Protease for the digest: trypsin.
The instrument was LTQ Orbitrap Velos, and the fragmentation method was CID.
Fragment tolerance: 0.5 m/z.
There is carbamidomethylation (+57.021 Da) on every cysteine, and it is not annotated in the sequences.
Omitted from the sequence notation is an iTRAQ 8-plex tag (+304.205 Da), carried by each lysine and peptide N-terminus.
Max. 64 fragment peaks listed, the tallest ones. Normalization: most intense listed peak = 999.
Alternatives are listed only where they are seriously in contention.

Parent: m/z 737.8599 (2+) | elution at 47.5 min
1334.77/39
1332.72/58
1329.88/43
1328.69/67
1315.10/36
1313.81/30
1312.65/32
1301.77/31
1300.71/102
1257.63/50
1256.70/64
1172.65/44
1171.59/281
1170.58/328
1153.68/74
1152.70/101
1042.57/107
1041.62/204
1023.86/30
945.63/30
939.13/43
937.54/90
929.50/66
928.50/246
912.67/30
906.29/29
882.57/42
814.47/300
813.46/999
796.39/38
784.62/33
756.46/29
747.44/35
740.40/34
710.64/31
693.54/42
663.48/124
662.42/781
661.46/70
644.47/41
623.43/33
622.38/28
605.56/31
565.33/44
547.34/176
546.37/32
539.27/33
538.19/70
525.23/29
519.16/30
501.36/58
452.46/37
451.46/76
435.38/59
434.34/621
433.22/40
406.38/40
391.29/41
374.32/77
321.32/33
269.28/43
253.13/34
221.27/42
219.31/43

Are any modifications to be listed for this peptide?
Yes; dioxidation on W5.

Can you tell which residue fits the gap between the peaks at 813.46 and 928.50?
Delta = 115.04; match: aspartate (D) (residue mass 115.03).

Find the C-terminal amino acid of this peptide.
R, that is, arginine.

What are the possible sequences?
EIDGW[Dioxidation]FSER [strong]

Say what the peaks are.
391.29: y3 +SER | 756.46: y5 +W[Dioxidation]F | 813.46: y6 +G | 928.50: y7 +D | 1041.62: y8 +I | 434.34: b1 +E | 547.34: b2 +I | 662.42: b3 +D | 937.54: b5 +GW[Dioxidation] | 1300.71: b8 +FSE | 374.32: y3-NH3 | 796.39: y6-NH3 | 644.47: b3-H2O | 406.38: a1 | 435.38: b1 isotope | 663.48: b3 isotope | 814.47: y6 isotope | 929.50: y7 isotope | 1042.57: y8 isotope | 1301.77: b8 isotope

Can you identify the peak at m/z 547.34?
mz=547.34; ion=b2; description=the first 2 residues (EI), charge 1+

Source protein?
Zinc fingers and homeoboxes protein 3 (Zhx3, Q80Z36, Rattus norvegicus), residues 648 to 656.

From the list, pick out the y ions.
y3, y5, y6, y7 and y8.